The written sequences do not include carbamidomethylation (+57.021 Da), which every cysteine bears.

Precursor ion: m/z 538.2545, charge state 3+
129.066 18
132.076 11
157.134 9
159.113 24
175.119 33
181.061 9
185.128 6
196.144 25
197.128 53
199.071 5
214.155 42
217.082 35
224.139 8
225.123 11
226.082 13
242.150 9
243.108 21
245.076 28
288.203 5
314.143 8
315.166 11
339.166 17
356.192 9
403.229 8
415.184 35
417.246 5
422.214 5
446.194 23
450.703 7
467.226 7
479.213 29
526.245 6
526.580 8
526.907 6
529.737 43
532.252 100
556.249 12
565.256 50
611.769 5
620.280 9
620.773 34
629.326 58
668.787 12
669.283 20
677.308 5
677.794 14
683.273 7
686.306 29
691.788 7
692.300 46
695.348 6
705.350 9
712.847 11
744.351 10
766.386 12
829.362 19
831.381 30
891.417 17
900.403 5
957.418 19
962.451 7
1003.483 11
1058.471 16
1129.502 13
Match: QINQATGAHCELDR [near certain, 99%]
Modified residues: only the fixed ones
Elemental formula: C64H105N23O24S
Monoisotopic mass: 1611.7424 Da
Bonds covered: 10 of 13
Protein: K Homology domain-containing protein (NEZAVI_LOCUS4686, A0A9P0H3E7)
Species: Nezara viridula
Observed mass: 1611.742 Da
Marked peaks:
129.066 18 internal GA
132.076 11 unknown
157.134 9 unknown
159.113 24 unknown
175.119 33 y1
181.061 9 unknown
185.128 6 unknown
196.144 25 unknown
197.128 53 unknown
199.071 5 unknown
214.155 42 a2
217.082 35 unknown
224.139 8 b2-H2O
225.123 11 b2-NH3
226.082 13 unknown
242.150 9 b2
243.108 21 internal NQ
245.076 28 unknown
288.203 5 unknown
314.143 8 internal NQA
315.166 11 unknown
339.166 17 b3-NH3
356.192 9 b3
403.229 8 y3
415.184 35 y6++
417.246 5 unknown
422.214 5 unknown
446.194 23 unknown
450.703 7 y7++
467.226 7 b4-NH3
479.213 29 y8++
526.245 6 unknown
526.580 8 unknown
526.907 6 unknown
529.737 43 y9++
532.252 100 precursor-H2O+++
556.249 12 y10-H2O++
565.256 50 y10++
611.769 5 unknown
620.280 9 y11-H2O++
620.773 34 y11-NH3++
629.326 58 unknown
668.787 12 unknown
669.283 20 unknown
677.308 5 unknown
677.794 14 y12-NH3++
683.273 7 unknown
686.306 29 y12++
691.788 7 unknown
692.300 46 y5
695.348 6 b7-H2O
705.350 9 unknown
712.847 11 unknown
744.351 10 unknown
766.386 12 b8-H2O
829.362 19 y6
831.381 30 unknown
891.417 17 unknown
900.403 5 y7
957.418 19 y8
962.451 7 unknown
1003.483 11 unknown
1058.471 16 y9
1129.502 13 y10

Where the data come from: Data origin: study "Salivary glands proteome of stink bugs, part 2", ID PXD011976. The sample analysed here came from Nezara viridula. Sample conditions: material: salivary glands; sex and stage: mature female; extract: soluble protein extract, trypsin digest. The enzyme used for digestion was trypsin. The spectra were recorded on Q Exactive Plus.